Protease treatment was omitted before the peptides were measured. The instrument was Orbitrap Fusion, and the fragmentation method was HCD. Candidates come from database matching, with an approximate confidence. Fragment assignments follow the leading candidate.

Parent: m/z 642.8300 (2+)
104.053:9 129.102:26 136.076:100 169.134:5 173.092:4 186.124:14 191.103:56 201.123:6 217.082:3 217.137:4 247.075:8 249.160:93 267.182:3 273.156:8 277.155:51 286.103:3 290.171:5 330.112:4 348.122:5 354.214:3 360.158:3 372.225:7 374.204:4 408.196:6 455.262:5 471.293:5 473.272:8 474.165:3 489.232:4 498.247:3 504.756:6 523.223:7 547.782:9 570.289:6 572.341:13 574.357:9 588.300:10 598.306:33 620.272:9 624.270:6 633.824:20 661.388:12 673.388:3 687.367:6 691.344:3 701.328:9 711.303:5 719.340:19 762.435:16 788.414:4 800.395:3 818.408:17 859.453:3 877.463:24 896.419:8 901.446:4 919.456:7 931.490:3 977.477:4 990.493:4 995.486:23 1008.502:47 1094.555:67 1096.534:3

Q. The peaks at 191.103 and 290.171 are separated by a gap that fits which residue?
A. Observed difference: 99.068. Matching residue: valine (V). Residue mass: 99.068.

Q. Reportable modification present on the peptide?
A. None to report.

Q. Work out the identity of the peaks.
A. 104.053 immonium M | 136.076 immonium Y | 173.092 y2-H2O | 186.124 internal GK | 191.103 y2 | 201.123 internal VT | 217.082 internal DT | 247.075 internal MD | 249.160 a2 | 273.156 internal SGK | 277.155 b2 | 290.171 y3 | 330.112 internal MDT-H2O | 348.122 internal MDT | 360.158 internal LMD | 372.225 internal SGKV | 374.204 internal TSGK | 408.196 b3 | 498.247 b9++ | 504.756 y10++ | 523.223 b4 | 547.782 b10++ | 574.357 y6 | 598.306 b11++ | 624.270 b5 | 633.824 precursor-H2O++ | 661.388 y7 | 711.303 b6 | 762.435 y8 | 859.453 y9-H2O | 877.463 y9 | 896.419 b8 | 977.477 b9-H2O | 990.493 y10-H2O | 995.486 b9 | 1008.502 y10 | 1094.555 b10

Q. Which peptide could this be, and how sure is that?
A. YLMDTSGKVVTA (confidence 0.99)

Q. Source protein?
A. Replication protein A 70 kDa DNA-binding subunit (RPA1, P27694), residues 347 to 358.

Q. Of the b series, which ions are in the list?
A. b2, b3, b4, b5, b6, b8, b9, b10 and b11.

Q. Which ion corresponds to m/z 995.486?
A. m/z 995.486 is b9: the first 9 residues (YLMDTSGKV), charge 1+.